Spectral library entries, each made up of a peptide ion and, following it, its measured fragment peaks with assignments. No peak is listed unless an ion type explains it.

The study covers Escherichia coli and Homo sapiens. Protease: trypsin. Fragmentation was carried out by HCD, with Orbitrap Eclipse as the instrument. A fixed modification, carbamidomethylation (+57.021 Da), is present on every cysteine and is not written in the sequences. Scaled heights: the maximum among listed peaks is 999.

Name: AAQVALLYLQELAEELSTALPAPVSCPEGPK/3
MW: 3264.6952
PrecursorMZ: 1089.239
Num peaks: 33
136.074 22 immonium Y
143.081 33 b2
147.113 29 y1
169.097 22 internal-PA
169.133 40 internal-PV-CO
197.128 27 internal-PV
200.103 33 internal-AQ
201.086 65 internal-AE
242.150 56 internal-LQ
271.140 131 b3
301.187 49 y3
353.182 45 b4-NH3
370.209 48 b4
441.245 104 b5
443.211 31 internal-ELAE
485.737 101 y9²⁺
527.283 235 y5
554.330 189 b6
569.784 78 y11²⁺
667.413 168 b7
687.313 46 y6
774.345 143 y7
830.477 167 b8
943.561 54 b9
970.466 331 y9
1041.499 46 y10
1138.555 999 y11
1200.665 75 b11
1251.641 137 y12
1313.742 56 b12
1322.678 85 y13
1384.781 43 b13
1510.755 50 y15
Confidence in the match: 99%

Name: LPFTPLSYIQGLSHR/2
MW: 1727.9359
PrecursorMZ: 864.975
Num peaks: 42
110.071 43 immonium H
120.080 143 immonium F
136.075 135 immonium Y
173.128 79 internal-LS-CO
175.119 152 y1
183.149 214 a2
201.123 133 internal-LS
211.144 225 b2
217.133 90 internal-PF-CO
245.128 160 internal-PF
249.123 47 internal-FT
249.159 61 internal-YI-CO
277.154 33 internal-YI
298.176 52 internal-PLS
328.165 111 internal-PFT-H2O
340.202 53 b3-H2O
346.176 241 internal-PFT
358.213 107 b3
399.210 76 y3
431.265 69 a4
441.249 78 b4-H2O
459.260 201 b4
569.315 114 y5
635.849 150 y11²⁺
677.368 37 y12-H2O²⁺
686.373 94 y12²⁺
697.374 96 y6
799.425 32 y14-H2O²⁺
799.929 54 y14-H2O²⁺ isotope
808.434 101 y14²⁺
808.936 143 y14²⁺ isotope
810.459 118 y7
855.968 67 precursor-H2O²⁺
856.469 101 precursor-NH3²⁺
973.523 142 y8
1060.552 219 y9
1173.637 87 y10
1253.668 55 y11-NH3
1270.691 999 y11
1371.739 158 y12
1518.806 129 y13
1519.810 146 y13 isotope
Confidence in the match: 99%